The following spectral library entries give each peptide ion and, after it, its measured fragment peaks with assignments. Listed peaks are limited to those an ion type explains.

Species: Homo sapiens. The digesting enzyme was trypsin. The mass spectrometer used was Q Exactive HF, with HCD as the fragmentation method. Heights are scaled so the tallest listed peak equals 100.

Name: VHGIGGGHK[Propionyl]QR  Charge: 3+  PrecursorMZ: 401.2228
86.0972/30 (imm. L/I),110.0718/70 (imm. H)
143.1182/47 (GI-CO internal),171.1135/8 (GI internal)
175.1192/44 (y1),195.0882/11 (HG internal)
209.1402/16 (a2),237.1349/39 (b2)
303.1787/23 (y2),312.6823/20 (y4(2+))
341.1938/10 (y5(2+)),368.2007/100 (y10(3+))
369.7049/11 (y6(2+)),398.2150/52 (y7(2+))
454.7577/11 (y8(2+)),483.2680/43 (y9(2+))
487.2990/38 (y3),551.7998/8 (y10(2+))
738.3991/6 (y6),795.4226/46 (y7)
P(correct): 0.90

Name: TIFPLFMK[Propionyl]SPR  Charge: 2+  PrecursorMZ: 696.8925
120.0812/41 (imm. F),175.1193/24 (y1)
183.1494/30 (PL-CO internal),187.1445/83 (a2)
211.1444/22 (PL internal),215.1395/85 (b2)
217.1349/7 (FP-CO internal),245.1295/10 (FP internal)
272.1714/11 (y2),358.2139/11 (IFP internal)
359.2021/13 (y3),516.2922/34 (y8(2+))
543.3253/16 (y4),589.8249/16 (y9(2+))
674.3660/30 (y5),821.4353/58 (y6)
934.5220/34 (y7),1031.5736/100 (y8)
1178.6387/26 (y9)
P(correct): 0.90

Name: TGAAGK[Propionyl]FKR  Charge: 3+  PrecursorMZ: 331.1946
74.0609/100 (a1),84.0816/80 (imm. K-NH3)
120.0813/36 (imm. F),131.0817/28 (a2)
159.0769/27 (b2),175.1194/44 (y1)
317.7049/12 (y4(2+)),346.2166/47 (y5(2+))
381.7351/76 (y6(2+)),417.2550/31 (y7(2+))
445.7646/37 (y8(2+)),450.2831/24 (y3)
691.4267/42 (y5),762.4641/23 (y6)
P(correct): 0.90